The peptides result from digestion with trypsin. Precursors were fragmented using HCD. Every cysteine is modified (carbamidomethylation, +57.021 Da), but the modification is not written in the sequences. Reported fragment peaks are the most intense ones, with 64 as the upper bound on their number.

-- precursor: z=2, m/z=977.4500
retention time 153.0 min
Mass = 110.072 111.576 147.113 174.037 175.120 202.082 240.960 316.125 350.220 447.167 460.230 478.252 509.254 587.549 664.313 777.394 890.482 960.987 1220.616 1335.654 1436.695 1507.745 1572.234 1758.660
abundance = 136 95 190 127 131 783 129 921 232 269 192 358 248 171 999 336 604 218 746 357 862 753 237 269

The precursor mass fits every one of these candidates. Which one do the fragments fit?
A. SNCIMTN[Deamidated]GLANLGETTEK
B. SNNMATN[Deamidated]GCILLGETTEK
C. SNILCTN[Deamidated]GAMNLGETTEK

B, namely SNNMATN[Deamidated]GCILLGETTEK. b and y ions matched to peaks: 5 for A, 12 for B and 5 for C.

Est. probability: 99%
Annotated peaks:
664.31: y6
316.13: b3
1436.70: y13
202.08: b2
1507.75: y14
1220.62: y11
890.48: y8
478.25: y4
1335.65: y12
777.39: y7
447.17: b4
147.11: y1